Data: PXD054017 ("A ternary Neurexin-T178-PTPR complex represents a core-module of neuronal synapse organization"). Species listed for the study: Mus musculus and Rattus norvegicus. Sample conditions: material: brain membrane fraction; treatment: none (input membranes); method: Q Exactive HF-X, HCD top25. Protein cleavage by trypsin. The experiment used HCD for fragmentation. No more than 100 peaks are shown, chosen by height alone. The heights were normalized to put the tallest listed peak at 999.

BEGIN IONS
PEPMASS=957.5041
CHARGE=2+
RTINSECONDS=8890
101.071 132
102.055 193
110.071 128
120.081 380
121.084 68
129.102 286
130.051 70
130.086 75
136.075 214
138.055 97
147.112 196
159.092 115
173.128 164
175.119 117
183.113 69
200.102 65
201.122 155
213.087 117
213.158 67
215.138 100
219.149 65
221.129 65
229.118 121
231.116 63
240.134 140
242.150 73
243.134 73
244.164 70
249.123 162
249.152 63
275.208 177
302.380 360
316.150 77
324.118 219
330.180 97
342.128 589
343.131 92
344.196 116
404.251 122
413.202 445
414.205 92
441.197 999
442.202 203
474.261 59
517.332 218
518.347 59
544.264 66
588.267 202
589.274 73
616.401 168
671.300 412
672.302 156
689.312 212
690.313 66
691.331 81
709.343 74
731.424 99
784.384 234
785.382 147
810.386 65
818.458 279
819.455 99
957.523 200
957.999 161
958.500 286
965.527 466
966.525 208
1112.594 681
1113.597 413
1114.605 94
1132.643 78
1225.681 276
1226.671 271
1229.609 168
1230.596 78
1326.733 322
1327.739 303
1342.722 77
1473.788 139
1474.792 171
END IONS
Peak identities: 147.11 -> y1+, 275.21 -> y2+, 404.25 -> y3+, 517.33 -> y4+, 616.40 -> y5+, 731.42 -> y6+, 818.46 -> y7+, 965.53 -> y8+, 1112.59 -> y9+, 1225.68 -> y10+, 1326.73 -> y11+, 1473.79 -> y12+, 213.09 -> b2+, 342.13 -> b3+, 441.20 -> b4+, 588.27 -> b5+, 689.31 -> b6+, 129.10 -> y1-H2O+, 130.09 -> y1-NH3+, 474.26 -> y8-H2O++, 324.12 -> b3-H2O+, 671.30 -> b6-H2O+, 784.38 -> b7-H2O+, 413.20 -> a4+, 201.12 -> int EV-CO, 213.16 -> int VL, 215.14 -> int TL, 221.13 -> int FT-CO, 229.12 -> int EV, 231.12 -> int FT-H2O, 243.13 -> int LE, 249.12 -> int FT, 101.07 -> Imm-Q, 102.06 -> Imm-E, 120.08 -> Imm-F, 121.08 -> Imm-F 13C, 343.13 -> b3+ 13C, 414.21 -> a4+ 13C, 442.20 -> b4+ 13C, 589.27 -> b5+ 13C, 672.30 -> b6-H2O+ 13C, 690.31 -> b6+ 13C, 785.38 -> b7-H2O+ 13C, 819.46 -> y7+ 13C, 966.53 -> y8+ 13C, 1113.60 -> y9+ 13C, 1114.61 -> y9+ 13C2, 1226.67 -> y10+ 13C, 1327.74 -> y11+ 13C, 1474.79 -> y12+ 13C
Hits:
* (pyro)-QTEVFTLFFSDVLEKK (confidence 0.90)
Monoisotopic mass: 1912.9822 Da; Explained intensity: 76%; Cleavages seen: 14 of 15; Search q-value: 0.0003; Neutral mass: 1912.994 Da